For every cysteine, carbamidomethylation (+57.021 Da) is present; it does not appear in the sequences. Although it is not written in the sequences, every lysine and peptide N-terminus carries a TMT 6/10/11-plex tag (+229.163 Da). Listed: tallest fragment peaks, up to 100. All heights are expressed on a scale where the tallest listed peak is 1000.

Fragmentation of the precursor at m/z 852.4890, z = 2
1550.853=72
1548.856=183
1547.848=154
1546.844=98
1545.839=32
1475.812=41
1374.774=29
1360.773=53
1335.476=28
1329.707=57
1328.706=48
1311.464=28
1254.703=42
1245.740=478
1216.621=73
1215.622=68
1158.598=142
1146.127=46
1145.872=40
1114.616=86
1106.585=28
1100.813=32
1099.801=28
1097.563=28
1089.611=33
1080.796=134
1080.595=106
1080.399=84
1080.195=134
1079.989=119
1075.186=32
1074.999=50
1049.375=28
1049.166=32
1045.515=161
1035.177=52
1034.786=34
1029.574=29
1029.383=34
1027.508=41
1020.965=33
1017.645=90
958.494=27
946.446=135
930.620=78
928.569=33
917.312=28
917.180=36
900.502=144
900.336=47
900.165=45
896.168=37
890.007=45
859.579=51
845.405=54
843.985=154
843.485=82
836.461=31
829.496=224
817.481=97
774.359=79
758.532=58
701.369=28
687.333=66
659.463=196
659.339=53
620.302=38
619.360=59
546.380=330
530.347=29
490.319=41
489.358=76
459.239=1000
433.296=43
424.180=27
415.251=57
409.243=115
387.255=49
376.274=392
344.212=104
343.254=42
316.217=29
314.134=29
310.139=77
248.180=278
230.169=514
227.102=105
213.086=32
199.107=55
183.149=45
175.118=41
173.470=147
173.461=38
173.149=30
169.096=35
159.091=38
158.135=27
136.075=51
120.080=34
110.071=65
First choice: NDPMSATVIGIK - 0.99
Modifications: only the fixed ones
Molecular formula: C69[13C]8H132N16[15N]2O22S
Monoisotopic mass: 1702.9693 Da
Protein: ATP-dependent 6-phosphofructokinase (CTHT_0014530, G0S1R4)
Location: 858-869
Observed mass: 1702.963 Da
Matched peaks:
mz,ion
213.086,int. DP
230.169,cleaved tag
316.217,a1
344.212,b1
376.274,y1
459.239,b2
489.358,y2
546.380,y3
659.339,a4
659.463,y4
687.333,b4
758.532,y5
774.359,b5
843.485,p-18^2+
843.985,p-18^2+ M+1
845.405,b6
859.579,y6
930.620,y7
946.446,b7
1017.645,y8
1027.508,b8-18
1045.515,b8
1158.598,b9
1215.622,b10
1216.621,b10 M+1
1245.740,y10
1328.706,b11
1329.707,b11 M+1
1360.773,y11

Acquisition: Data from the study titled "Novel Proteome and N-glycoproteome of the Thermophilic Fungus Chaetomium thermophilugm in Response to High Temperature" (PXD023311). The sample was sourced from Thermochaetoides thermophila. Enzyme used for proteolysis: trypsin. Instrument: Q Exactive Plus (fragmentation by HCD).